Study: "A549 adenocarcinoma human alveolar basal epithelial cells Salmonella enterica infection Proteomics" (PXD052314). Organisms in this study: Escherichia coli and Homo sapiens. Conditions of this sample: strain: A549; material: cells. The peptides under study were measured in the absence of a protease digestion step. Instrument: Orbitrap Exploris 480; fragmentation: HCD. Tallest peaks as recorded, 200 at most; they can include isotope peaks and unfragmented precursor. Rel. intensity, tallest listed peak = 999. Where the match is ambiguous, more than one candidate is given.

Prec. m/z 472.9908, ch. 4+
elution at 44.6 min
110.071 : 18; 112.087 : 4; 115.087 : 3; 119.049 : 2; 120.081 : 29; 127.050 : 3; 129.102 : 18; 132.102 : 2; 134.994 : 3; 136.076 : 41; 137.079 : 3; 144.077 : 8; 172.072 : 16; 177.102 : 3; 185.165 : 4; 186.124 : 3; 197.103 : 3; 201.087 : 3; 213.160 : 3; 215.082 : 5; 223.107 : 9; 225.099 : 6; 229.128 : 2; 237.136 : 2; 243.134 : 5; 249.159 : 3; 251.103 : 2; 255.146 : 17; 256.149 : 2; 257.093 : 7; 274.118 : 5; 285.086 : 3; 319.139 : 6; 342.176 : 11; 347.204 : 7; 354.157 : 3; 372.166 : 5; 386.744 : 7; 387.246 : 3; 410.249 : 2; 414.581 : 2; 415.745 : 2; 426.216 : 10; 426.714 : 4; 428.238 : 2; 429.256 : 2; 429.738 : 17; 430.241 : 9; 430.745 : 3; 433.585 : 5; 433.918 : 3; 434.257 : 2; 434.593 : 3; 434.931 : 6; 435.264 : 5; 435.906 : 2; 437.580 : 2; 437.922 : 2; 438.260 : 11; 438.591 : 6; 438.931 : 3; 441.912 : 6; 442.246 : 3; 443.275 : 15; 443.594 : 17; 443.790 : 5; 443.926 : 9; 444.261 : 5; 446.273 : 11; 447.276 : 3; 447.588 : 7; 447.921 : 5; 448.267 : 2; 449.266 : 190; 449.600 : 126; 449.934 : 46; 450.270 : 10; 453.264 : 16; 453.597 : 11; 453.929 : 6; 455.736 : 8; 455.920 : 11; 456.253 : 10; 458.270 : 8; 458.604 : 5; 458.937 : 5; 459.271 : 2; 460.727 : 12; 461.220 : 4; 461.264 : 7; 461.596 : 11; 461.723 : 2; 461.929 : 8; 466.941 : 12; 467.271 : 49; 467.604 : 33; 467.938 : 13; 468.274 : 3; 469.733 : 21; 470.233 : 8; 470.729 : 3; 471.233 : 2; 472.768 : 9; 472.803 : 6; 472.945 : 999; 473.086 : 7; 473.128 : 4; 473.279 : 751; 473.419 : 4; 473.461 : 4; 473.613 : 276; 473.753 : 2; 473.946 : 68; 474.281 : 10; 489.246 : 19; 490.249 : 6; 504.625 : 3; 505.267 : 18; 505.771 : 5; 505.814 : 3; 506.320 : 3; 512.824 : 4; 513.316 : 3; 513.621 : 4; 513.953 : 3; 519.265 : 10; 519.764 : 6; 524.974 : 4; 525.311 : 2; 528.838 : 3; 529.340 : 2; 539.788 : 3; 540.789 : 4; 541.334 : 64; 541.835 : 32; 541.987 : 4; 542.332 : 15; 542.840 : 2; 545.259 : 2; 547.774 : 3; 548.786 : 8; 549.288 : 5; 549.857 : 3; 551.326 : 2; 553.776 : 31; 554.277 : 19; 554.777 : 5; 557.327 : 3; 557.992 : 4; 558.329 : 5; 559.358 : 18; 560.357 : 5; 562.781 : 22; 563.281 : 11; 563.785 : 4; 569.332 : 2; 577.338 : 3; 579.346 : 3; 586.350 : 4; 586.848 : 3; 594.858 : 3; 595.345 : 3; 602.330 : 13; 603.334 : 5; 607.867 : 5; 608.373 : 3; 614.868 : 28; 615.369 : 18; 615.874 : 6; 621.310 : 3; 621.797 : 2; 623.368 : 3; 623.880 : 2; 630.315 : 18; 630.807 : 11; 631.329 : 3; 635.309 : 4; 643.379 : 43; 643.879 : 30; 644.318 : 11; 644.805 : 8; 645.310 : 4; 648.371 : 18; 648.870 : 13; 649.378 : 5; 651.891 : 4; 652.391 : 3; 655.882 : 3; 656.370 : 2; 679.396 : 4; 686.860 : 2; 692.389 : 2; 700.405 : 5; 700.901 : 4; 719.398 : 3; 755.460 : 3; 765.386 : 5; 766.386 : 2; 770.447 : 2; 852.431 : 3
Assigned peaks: 110.071 is imm. H; 112.087 is imm. R-NH3; 120.081 is imm. F; 136.076 is imm. Y; 137.079 is imm. Y+i; 237.136 is y2-H2O; 255.146 is y2; 256.149 is y2+i; 342.176 is y3; 354.157 is internal-FSH-H2O; 372.166 is internal-FSH; 426.216 is b7(2+); 426.714 is b7(2+)+i; 460.727 is b8-H2O(2+); 461.220 is b8-NH3(2+); 461.723 is b8-NH3(2+)+i; 469.733 is b8(2+); 470.233 is b8(2+)+i; 471.233 is y4-H2O; 489.246 is y4; 490.249 is y4+i; 519.265 is b9(2+); 519.764 is b9(2+)+i; 553.776 is b10-H2O(2+); 554.277 is b10-H2O(2+)+i; 554.777 is b10-H2O(2+)+2i; 562.781 is b10(2+); 563.281 is b10(2+)+i; 563.785 is b10(2+)+2i; 602.330 is y5; 603.334 is y5+i; 630.315 is p(3+); 635.309 is b11-H2O(2+); 644.318 is b11(2+); 765.386 is y6; 766.386 is y6+i; 852.431 is y7
Possible sequences: {"RRTHNGESVSYLFSHV": "secure"}
Bond coverage: 8 of 15 | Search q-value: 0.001 | Observed mass: 1887.934 Da | Stretches of unproven order: R1-E7, H15-V16